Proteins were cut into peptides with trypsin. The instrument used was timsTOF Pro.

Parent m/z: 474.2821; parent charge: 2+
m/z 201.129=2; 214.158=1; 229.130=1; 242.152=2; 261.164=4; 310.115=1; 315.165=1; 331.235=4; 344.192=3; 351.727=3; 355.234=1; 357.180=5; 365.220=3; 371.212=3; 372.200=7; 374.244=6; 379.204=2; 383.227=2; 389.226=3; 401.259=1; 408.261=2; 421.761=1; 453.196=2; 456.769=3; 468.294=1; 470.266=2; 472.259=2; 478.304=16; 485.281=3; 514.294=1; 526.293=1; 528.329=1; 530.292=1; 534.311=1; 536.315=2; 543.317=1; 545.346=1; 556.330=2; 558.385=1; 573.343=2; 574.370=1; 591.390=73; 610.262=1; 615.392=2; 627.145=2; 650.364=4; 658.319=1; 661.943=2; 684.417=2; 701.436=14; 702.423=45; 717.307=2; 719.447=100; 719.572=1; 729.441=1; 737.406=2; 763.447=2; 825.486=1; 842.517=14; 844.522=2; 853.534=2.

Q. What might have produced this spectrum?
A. DLQLFLAK 98%

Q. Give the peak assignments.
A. int. LQ-28 214.158, int. LQ 242.152, y3 331.235, int. LQL 355.234, b3 357.180, int. LFL 374.244, y7-17^2+ 408.261, b4 470.266, y4 478.304, y5-17 574.370, y5 591.390, y6-17 702.423, y6 719.447

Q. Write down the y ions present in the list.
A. y3, y4, y5 and y6.